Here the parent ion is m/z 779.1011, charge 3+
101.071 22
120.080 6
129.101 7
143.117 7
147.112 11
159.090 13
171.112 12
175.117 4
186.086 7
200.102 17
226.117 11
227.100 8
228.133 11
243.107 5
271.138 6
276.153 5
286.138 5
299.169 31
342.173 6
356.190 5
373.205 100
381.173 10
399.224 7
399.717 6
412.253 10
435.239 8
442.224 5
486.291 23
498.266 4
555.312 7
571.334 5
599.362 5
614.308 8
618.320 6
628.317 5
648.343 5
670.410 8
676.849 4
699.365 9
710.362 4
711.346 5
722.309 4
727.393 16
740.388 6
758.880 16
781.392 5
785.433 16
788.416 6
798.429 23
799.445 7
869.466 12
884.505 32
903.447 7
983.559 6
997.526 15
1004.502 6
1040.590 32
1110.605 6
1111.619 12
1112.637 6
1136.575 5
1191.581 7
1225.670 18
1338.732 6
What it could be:
* VAQLSDLAAQINAGVVDAIIPEK: near certain, 99%
Modifications: none
Elemental formula: C103H175N27O34
Calculated monoisotopic mass: 2334.2795 Da
Precursor error: +0.9 ppm
Explained intensity: 72%
Annotation:
ion	m/z
y1	147.112
y2	276.153
y3	373.205
y4	486.291
y6	670.410
y7	785.433
y8	884.505
y9	983.559
y10	1040.590
y11	1111.619
y12	1225.670
b2	171.112
b3	299.169
b4	412.253
b6	614.308
b7	727.393
b8	798.429
b9	869.466
b10	997.526
b11	1110.605
y1-H2O	129.101
b7-NH3	710.362
a2	143.117
internal-NA	186.086
internal-AQ	200.102
internal-PE	227.100
internal-IN	228.133
internal-NAG	243.107
internal-AAQ	271.138
internal-VDA	286.138
internal-NAGV	342.173
internal-QIN	356.190
internal-VDAI	399.224
immonium Q	101.071

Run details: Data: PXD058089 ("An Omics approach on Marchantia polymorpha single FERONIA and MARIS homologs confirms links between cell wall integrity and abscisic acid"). The sample was prepared from Marchantia polymorpha. The peptides result from digestion with trypsin. The peptide ions were fragmented by HCD; the mass spectrometer was Q Exactive Plus.